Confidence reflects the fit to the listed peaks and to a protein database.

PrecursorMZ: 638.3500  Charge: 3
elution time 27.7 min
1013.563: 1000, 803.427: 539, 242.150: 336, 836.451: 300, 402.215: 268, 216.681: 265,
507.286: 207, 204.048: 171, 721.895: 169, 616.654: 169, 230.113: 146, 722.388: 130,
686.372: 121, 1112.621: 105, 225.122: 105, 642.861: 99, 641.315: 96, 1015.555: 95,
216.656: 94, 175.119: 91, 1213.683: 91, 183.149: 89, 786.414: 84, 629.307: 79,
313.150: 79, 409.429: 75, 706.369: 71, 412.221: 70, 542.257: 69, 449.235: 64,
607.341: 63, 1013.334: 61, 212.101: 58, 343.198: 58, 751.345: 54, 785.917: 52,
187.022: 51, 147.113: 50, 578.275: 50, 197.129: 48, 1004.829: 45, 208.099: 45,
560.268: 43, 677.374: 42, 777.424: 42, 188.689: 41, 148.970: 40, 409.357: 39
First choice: LQTQASATVPIPKEHHR
Assignment confidence: 99%
Molecular formula: C83H137N27O25 | Explained intensity: 69% | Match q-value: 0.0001 | Protein: Vigilin (Hdlbp, Q8VDJ3) | Position in protein: 147-163 | Species: Mus musculus | Measured neutral mass: 1912.028 Da
Identified fragments: y1 (175.119), int VP (197.129), int QT-H2O (212.101), y3++ (225.122), int QT (230.113), b2 (242.150), b3 (343.198), y6++ (402.215), y3 (449.235), y8++ (507.286), y4-H2O (560.268), y4 (578.275), y10++ (607.341), y11++ (642.861), y12-H2O++ (677.374), y12++ (686.372), y5 (706.369), y13++ (721.895), y14-NH3++ (777.424), y14++ (785.917), y6-NH3 (786.414), y6 (803.427), y15++ (836.451), y8 (1013.563), y9 (1112.621), y10 (1213.683)

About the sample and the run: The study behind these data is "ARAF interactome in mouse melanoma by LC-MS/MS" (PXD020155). The sample derives from Mus musculus. Sample conditions: strain: NRAS-mutated mouse melanoma cells; material: cultured melanoma cells; medium: HAM F-12 with 10% fetal bovine serum; extract: anti-ARAF immunoprecipitation, on-bead tryptic digest. Enzyme used for proteolysis: trypsin. The mass spectrometer used was Q Exactive HF-X, with HCD as the fragmentation method.